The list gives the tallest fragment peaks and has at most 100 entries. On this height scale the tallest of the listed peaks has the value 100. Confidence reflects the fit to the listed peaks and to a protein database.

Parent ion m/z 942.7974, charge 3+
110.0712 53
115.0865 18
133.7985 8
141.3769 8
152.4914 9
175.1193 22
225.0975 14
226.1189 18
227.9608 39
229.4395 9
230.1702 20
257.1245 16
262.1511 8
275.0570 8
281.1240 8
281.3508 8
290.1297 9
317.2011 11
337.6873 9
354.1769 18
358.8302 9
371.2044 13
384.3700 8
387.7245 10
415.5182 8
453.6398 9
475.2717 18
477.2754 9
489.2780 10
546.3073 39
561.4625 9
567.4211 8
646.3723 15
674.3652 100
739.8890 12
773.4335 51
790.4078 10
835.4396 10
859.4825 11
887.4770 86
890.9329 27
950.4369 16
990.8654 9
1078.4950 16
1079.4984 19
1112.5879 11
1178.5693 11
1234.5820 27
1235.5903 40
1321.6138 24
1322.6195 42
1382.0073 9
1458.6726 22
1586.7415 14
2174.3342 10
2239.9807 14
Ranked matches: {"[TMT6plex]-STGAQVNPQQQHSGVQC[Carbamidomethyl]ATEQVSR": "secure, 99%"}
Mods: a TMT 6/10/11-plex tag on the N-terminus and carbamidomethylation on C17 | Molecular formula: C111[13C]4H189N38[15N]O42S | Monoisotopic mass: 2825.3678 Da | Backbone bonds with an ion: 17 of 23 | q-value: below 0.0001 | Measured neutral mass: 2825.370 Da
Peak identities: y1 at 175.1193, y2 at 262.1511, y4 at 489.2780, y7 at 790.4078, y8 at 950.4369, y9 at 1078.4950, y11 at 1234.5820, y12 at 1321.6138, y13 at 1458.6726, y14 at 1586.7415, b1 at 317.2011, b3 at 475.2717, b4 at 546.3073, b5 at 674.3652, b6 at 773.4335, b7 at 887.4770, b9 at 1112.5879, a5 at 646.3723, a7 at 859.4825, internal HS at 225.0975, internal PQ at 226.1189, internal QQ at 257.1245, internal PQQ at 354.1769, immonium H at 110.0712, cleaved tag at 230.1702, y9 isotope at 1079.4984, y11 isotope at 1235.5903

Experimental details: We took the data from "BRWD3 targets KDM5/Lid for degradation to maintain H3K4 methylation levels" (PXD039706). Biological source: Drosophila melanogaster. Recorded for this sample: material: embryos; time: 18-24 h after egg laying; extract: anti-HA immunoprecipitation; mixed conditions: BRWD3-HA IP and Oregon-R control IP, 3 replicates each. The proteins had been digested by trypsin. Fragmentation was carried out by HCD, with Orbitrap Fusion as the instrument.